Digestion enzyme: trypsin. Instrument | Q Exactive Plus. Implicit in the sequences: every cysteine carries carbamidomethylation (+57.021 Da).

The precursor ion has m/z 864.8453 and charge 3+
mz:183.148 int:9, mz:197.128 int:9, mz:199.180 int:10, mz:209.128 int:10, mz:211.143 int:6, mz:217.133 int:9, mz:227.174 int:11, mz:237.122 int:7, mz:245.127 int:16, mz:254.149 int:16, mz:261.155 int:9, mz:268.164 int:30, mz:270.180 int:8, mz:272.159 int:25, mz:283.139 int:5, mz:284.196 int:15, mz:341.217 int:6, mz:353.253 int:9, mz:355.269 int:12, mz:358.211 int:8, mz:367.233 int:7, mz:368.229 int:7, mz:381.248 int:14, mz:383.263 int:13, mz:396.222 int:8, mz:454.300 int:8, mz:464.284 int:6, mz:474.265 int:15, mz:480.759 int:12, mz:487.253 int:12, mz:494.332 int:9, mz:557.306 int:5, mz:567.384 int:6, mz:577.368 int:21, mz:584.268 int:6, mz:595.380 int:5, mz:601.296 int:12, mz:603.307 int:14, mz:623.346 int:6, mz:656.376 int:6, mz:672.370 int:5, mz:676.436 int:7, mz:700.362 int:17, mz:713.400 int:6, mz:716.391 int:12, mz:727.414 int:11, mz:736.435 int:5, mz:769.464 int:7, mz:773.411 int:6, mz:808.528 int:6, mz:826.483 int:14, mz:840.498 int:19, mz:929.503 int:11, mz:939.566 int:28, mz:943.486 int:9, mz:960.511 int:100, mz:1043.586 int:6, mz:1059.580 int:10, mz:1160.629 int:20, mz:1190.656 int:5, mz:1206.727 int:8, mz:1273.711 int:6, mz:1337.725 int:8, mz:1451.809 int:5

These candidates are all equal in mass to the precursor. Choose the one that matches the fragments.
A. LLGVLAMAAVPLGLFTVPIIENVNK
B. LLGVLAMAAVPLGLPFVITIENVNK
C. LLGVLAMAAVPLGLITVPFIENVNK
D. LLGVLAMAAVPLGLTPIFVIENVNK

C
Matches among the b and y ions: 13 for A, 13 for B, 17 for C and 13 for D.

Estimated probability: 99%
Peak identities: 183.15 is internal-PL-CO | 197.13 is internal-VP | 199.18 is a2 | 211.14 is internal-PL | 217.13 is internal-PF-CO | 227.17 is b2 | 245.13 is internal-PF | 261.16 is y2 | 268.16 is internal-AVP | 270.18 is internal-LGV | 284.20 is b3 | 341.22 is internal-GVLA | 355.27 is a4 | 358.21 is internal-PFI | 367.23 is internal-VPLG | 381.25 is internal-AVPL | 383.26 is b4 | 474.27 is y4 | 480.76 is y8^2 | 487.25 is internal-PFIE | 494.33 is internal-PLGLI | 567.38 is b6 | 595.38 is internal-PLGLIT | 601.30 is internal-PFIEN | 603.31 is y5 | 700.36 is internal-PFIENV | 713.40 is y13-H2O^2 | 716.39 is y6 | 769.46 is b8 | 840.50 is b9 | 939.57 is b10 | 943.49 is y8-NH3 | 960.51 is y8 | 1059.58 is y9 | 1160.63 is y10 | 1206.73 is b13 | 1273.71 is y11